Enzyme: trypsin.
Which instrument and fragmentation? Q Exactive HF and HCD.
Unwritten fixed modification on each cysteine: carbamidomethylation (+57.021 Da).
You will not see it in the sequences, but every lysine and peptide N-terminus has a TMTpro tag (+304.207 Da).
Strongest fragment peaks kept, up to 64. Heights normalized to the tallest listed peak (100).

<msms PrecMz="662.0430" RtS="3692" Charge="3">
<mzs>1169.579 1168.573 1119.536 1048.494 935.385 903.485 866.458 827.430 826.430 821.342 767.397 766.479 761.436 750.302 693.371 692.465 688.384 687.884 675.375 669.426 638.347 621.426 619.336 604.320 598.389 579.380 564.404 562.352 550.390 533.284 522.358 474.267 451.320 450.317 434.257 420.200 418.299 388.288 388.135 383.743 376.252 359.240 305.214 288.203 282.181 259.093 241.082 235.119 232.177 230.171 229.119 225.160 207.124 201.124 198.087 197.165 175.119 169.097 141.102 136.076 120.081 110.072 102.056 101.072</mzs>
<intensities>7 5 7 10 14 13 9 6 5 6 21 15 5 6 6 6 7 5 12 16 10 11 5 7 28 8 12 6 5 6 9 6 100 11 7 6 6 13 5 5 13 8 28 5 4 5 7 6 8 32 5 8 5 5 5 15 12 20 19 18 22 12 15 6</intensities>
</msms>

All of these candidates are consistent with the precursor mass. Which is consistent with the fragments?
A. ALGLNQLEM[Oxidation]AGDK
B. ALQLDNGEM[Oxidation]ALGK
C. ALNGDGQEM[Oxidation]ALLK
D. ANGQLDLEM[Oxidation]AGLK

D; ANGQLDLEM[Oxidation]AGLK. Matched b and y ions: 2 for A, 4 for B, 3 for C and 7 for D.

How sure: 0.99
Labelled peaks:
m/z 101.072: Imm-Q
m/z 102.056: Imm-E
m/z 305.214: cleaved tag
m/z 376.252: b1
m/z 451.320: y1
m/z 564.404: y2
m/z 621.426: y3
m/z 675.375: b4
m/z 692.465: y4
m/z 903.485: b6